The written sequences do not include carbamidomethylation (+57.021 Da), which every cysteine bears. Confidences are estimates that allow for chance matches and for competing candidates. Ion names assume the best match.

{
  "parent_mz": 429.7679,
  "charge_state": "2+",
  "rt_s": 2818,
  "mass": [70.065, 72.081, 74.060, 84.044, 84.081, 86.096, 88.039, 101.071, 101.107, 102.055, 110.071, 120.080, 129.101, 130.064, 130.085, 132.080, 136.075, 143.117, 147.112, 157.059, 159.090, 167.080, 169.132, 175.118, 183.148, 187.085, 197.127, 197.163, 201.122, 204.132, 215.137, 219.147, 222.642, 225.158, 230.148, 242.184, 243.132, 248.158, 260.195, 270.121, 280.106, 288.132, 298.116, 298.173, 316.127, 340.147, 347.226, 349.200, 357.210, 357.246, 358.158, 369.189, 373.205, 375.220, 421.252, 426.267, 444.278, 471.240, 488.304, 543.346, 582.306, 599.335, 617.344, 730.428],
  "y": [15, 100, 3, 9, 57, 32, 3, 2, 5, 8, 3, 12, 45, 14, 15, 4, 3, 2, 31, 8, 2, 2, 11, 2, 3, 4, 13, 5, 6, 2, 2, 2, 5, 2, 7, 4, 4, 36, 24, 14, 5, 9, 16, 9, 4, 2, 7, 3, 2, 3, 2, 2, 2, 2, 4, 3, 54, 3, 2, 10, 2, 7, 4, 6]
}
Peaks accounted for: 147.112 y1 +K, 260.195 y2 +L, 375.220 y3 +D, 488.304 y4 +L, 617.344 y5 +E, 730.428 y6 +L, 242.184 b2 +KL, 599.335 b5 +ELD, 129.101 y1-H2O, 130.085 y1-NH3, 357.210 y3-H2O, 225.158 b2-NH3, 582.306 b5-NH3, 101.107 a1, 421.252 precursor-NH3 2+, 340.147 internal ELD-H2O, 358.158 internal ELD, 471.240 internal LELD, 84.044 imm(E-H2O), 84.081 imm(K-NH3), 86.096 imm(L/I), 88.039 imm(D), 102.055 imm(E)
Likeliest peptide: KLELDLK (45%); alternatively KIELDIK (45%)
Observed mass: 857.521 Da

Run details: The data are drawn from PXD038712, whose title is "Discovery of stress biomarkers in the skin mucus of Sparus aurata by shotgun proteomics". Biological source: Sparus aurata. Conditions of this sample: material: skin mucus; treatment: repeated net-handling. Protein cleavage by trypsin. Instrument used: Q Exactive.